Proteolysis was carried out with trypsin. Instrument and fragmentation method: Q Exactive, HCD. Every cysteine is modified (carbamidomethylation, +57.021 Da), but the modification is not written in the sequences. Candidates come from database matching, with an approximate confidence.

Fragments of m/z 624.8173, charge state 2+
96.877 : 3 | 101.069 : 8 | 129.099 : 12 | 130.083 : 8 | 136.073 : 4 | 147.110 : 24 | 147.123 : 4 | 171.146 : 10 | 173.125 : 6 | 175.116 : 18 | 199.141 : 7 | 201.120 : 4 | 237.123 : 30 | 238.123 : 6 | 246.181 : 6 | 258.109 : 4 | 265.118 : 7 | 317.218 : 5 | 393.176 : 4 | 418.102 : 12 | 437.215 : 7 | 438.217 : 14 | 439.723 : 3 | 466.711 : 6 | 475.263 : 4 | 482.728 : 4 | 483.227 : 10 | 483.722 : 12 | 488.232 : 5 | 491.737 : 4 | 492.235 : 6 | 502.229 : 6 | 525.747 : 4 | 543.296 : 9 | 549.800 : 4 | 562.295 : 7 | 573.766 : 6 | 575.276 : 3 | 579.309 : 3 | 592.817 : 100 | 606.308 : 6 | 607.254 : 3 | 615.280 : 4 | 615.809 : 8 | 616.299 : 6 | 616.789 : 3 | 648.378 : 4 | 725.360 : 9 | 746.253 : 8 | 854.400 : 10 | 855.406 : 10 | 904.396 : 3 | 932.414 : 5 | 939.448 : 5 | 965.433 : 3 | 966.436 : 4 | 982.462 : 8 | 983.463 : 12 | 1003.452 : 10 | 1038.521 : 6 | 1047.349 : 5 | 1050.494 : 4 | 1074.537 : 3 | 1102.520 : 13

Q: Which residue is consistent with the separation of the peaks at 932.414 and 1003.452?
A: The gap comes to 71.038. The residue that fits is alanine (A), residue mass 71.037.

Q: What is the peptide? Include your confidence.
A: VVGDREM(+15.99)EAVK [0.99]

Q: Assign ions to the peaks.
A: 592.817 precursor-CH4SO++, 1102.520 b10, 1003.452 b9, 615.809 precursor-H2O++, 199.141 b2, 502.229 b9++, 1038.521 b10-CH4SO, 246.181 y2, 466.711 b8++, 616.299 precursor-NH3++, 488.232 y8-H2O++, 932.414 b8, 317.218 y3, 939.448 b9-CH4SO, 1050.494 y9, 525.747 y9++, 439.723 y7++, 575.276 y10++
Probable second peptide in the scan: TYQEYSGKDR (2+, m/z 623.79): 265.118 b2, 393.176 b3, 475.263 y4, 562.295 y5, 725.360 y6, 854.400 y7, 982.462 y8